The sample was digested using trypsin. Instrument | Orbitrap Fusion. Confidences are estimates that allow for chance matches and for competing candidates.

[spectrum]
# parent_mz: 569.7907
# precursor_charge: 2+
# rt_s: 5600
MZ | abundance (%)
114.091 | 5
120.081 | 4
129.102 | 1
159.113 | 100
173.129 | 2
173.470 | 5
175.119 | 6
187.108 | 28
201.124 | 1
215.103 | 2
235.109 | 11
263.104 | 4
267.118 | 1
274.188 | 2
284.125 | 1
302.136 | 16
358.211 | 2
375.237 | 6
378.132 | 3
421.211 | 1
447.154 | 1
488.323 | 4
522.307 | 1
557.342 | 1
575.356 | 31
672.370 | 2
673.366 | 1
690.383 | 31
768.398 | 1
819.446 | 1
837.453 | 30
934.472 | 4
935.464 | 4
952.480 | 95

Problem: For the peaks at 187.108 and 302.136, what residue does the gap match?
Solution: Gap of 115.028 observed, consistent with residue mass 115.027 for aspartate (D).

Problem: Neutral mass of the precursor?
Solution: By the relation M = (m/z − 1.00728) × 2, M is 1137.567 Da.

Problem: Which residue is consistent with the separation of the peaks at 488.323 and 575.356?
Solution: With a residue mass of 87.032, serine (S) matches the gap of 87.033.

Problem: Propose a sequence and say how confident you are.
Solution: SVDFDSLTVR
Estimated confidence: 99%
Other possibilities: none

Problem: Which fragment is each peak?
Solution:
m/z 120.081: F immonium
m/z 159.113: a2
m/z 173.129: internal SL-CO
m/z 175.119: y1
m/z 187.108: b2
m/z 201.124: internal SL
m/z 215.103: internal VD
m/z 235.109: internal DF-CO
m/z 263.104: internal DF
m/z 274.188: y2
m/z 284.125: b3-H2O
m/z 302.136: b3
m/z 358.211: y3-NH3
m/z 375.237: y3
m/z 378.132: internal DFD
m/z 488.323: y4
m/z 557.342: y5-H2O
m/z 575.356: y5
m/z 672.370: y6-H2O
m/z 690.383: y6
m/z 819.446: y7-H2O
m/z 837.453: y7
m/z 934.472: y8-H2O
m/z 952.480: y8

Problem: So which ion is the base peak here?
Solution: The peak at m/z 159.113 belongs to a2, i.e. the first 2 residues (SV), charge 1+, minus CO.

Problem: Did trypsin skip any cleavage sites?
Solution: Zero missed sites.

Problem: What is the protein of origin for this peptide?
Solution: CD2-associated protein (CD2AP, Q9Y5K6), residues 458 to 467.